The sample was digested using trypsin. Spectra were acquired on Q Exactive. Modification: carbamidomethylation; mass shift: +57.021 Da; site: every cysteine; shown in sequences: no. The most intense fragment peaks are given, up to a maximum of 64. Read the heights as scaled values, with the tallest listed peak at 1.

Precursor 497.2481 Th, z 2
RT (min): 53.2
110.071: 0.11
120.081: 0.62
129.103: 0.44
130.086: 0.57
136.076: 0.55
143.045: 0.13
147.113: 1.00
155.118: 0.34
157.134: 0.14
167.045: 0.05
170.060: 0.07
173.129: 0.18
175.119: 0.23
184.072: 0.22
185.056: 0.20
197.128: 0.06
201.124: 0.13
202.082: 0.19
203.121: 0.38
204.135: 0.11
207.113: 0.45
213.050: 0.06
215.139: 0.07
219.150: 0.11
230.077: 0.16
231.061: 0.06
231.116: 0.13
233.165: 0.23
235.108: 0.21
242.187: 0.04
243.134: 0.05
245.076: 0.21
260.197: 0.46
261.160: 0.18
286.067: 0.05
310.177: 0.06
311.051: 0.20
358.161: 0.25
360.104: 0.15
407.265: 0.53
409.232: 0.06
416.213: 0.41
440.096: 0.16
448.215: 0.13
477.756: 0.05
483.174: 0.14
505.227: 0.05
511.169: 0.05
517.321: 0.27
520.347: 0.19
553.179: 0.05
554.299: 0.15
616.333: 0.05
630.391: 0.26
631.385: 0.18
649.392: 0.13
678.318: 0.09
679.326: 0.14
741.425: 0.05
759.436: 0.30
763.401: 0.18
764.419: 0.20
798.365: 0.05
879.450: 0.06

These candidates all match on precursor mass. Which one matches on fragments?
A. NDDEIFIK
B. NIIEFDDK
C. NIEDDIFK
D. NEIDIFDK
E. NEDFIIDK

Result: A, NDDEIFIK.

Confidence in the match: 99%
Ions assigned: {"120.081": "imm F", "129.103": "y_1-H2O", "130.086": "y_1-NH3", "147.113": "y_1", "202.082": "a_2", "213.050": "b_2-NH3", "230.077": "b_2", "242.187": "y_2-H2O", "260.197": "y_2", "358.161": "internal-DEI", "360.104": "internal-DDE", "407.265": "y_3", "505.227": "internal-DEIF", "520.347": "y_4", "631.385": "y_5-H2O", "649.392": "y_5", "764.419": "y_6", "879.450": "y_7"}